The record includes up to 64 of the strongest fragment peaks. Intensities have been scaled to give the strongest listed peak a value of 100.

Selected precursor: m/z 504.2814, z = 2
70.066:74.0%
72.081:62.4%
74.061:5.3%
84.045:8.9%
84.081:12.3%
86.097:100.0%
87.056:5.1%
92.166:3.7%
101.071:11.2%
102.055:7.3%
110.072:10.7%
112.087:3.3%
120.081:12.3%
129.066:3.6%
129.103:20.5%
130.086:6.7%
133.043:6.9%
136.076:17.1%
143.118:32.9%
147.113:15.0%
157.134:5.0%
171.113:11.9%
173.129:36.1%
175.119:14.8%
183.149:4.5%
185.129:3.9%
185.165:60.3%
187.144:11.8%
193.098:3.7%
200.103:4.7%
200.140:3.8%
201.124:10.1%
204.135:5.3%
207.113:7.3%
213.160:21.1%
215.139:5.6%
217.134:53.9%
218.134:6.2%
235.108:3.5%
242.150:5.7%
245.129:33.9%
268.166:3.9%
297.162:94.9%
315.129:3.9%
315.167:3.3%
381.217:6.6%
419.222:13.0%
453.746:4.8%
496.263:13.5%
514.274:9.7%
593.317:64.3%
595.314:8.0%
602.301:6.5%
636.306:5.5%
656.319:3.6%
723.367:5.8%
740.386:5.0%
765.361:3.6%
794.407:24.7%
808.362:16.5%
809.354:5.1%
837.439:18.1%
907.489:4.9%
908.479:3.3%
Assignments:
* 175.119 = y1 +R
* 496.263 = y4 +PSH
* 593.317 = y5 +P
* 297.162 = y5²⁺
* 740.386 = y6 +F
* 837.439 = y7 +P
* 419.222 = y7²⁺
* 171.113 = b2 +AV
* 268.166 = b3 +P
* 143.118 = a2
* 217.134 = int PF-CO
* 245.129 = int PF
* 70.066 = immonium P
* 72.081 = immonium V
* 110.072 = immonium H
* 112.087 = immonium R-NH3
* 120.081 = immonium F
Plausible peptides:
  AVPFPPSHR (very strong)
Mods: none
Precursor error: +13.3 ppm
Bond coverage: 5 of 8
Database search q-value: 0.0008
Protein: Protein phosphatase 3 catalytic subunit alpha (Ppp3ca, P63328)
Order not fixed by the main ion series: A1-V2, P6-H8

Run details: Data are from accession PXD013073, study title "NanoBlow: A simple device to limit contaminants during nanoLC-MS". Organism(s): Mus musculus. Proteolytic enzyme: trypsin. Mass spectrometer Q Exactive, fragmentation HCD.